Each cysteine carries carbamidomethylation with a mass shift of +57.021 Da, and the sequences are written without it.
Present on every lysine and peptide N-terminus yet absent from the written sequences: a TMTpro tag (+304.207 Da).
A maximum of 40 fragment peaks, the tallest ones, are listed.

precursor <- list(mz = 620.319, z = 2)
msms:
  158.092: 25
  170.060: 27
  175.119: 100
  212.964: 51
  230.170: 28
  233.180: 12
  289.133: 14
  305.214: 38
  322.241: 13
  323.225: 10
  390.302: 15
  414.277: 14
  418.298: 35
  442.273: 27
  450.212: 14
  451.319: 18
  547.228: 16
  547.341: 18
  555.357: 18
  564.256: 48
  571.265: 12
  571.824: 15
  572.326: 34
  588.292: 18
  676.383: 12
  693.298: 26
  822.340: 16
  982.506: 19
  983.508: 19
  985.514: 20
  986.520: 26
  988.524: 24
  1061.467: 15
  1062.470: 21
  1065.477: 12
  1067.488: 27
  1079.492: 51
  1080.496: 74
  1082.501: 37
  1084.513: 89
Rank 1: IEENGSMR
Confidence: secure, 99%
Other candidates: none
Elemental formula: C44[13C]7H87N13[15N]2O18S
Theoretical neutral mass: 1238.6250 Da
Bond coverage: 5 of 7
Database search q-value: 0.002
Ions assigned: [(175.119, "y1"), (450.212, "y4"), (564.256, "y5"), (693.298, "y6"), (822.340, "y7"), (418.298, "b1"), (547.341, "b2"), (676.383, "b3"), (158.092, "y1-NH3"), (289.133, "y2-NH3"), (547.228, "y5-NH3"), (390.302, "a1"), (305.214, "cleaved tag")]

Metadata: Sample species: Rattus norvegicus. Experimental condition: material: whole brain. Protein cleavage by trypsin. Tandem mass spectra were obtained on Orbitrap Fusion by means of HCD fragmentation.